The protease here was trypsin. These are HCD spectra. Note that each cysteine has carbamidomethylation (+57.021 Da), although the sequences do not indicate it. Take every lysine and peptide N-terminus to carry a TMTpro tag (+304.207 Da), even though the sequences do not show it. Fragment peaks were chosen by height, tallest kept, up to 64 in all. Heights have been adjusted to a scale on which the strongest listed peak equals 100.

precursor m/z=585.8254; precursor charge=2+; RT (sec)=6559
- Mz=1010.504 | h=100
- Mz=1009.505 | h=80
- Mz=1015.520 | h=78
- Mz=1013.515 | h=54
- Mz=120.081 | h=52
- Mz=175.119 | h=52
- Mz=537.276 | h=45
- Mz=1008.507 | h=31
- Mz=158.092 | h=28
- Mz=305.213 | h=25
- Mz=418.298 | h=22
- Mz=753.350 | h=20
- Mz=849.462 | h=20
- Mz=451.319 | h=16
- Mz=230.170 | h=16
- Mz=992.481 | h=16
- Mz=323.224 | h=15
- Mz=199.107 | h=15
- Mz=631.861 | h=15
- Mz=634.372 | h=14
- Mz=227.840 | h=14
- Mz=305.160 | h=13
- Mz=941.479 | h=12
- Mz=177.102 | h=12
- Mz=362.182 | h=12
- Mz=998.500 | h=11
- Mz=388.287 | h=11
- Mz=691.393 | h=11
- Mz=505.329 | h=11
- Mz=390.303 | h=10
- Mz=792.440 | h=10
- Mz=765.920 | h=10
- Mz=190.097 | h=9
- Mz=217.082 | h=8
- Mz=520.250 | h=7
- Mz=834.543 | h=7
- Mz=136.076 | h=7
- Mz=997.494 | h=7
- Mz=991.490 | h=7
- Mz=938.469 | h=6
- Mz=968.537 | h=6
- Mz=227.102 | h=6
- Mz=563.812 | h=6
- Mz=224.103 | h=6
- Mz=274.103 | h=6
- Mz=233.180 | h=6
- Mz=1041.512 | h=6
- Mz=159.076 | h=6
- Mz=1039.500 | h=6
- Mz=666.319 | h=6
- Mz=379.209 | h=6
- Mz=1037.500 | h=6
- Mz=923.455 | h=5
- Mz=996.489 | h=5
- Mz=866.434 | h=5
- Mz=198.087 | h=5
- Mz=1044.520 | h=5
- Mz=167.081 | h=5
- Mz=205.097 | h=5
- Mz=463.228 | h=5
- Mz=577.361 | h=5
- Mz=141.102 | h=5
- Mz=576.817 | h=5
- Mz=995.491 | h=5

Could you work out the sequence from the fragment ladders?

A precursor at m/z 585.8254 with charge 2+ means a neutral mass of 1169.636 Da.

From a start of water plus a proton (19.018), the y ions read from the C-terminal end:
y1 175.119: +156.101 = R
y3 379.209: +204.090 = possibly F + G
y5 537.276: +158.067 = possibly A + S, or G + T
y6 666.319: +129.043 = E
y7 753.350: +87.031 = S
How far from the last y ion to MH+? 417.29 = L/I with the terminal +304.21

b series, reading in from the N-terminus, initial value a proton (1.007):
b1 418.298: +417.291 = L/I with the terminal +304.21
b2 505.329: +87.031 = S
b3 634.372: +129.043 = E
b4 691.393: +57.021 = G
b5 792.440: +101.047 = T
b6 849.462: +57.022 = G
Spacing between the final b ion and MH+ minus water: 303.17 = possibly F + R

The complement of y 175.119 lies 147.07 from b 849.462: F

Match = ISEGTGFR, mass (calc.) = 1169.637 Da. The mass differences alone cannot distinguish L from I.

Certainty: firm
Matched peaks: y1 175.119 | y3 379.209 | y5 537.276 | y6 666.319 | y7 753.350 | b1 418.298 | b2 505.329 | b3 634.372 | b4 691.393 | b5 792.440 | b6 849.462 | y1-NH3 158.092 | y2-NH3 305.160 | y3-NH3 362.182 | y4-NH3 463.228 | y5-NH3 520.250 | a1 390.303 | precursor-H2O²⁺ 576.817 | internal-SEG 274.103 | imm. F 120.081 | whole tag 305.213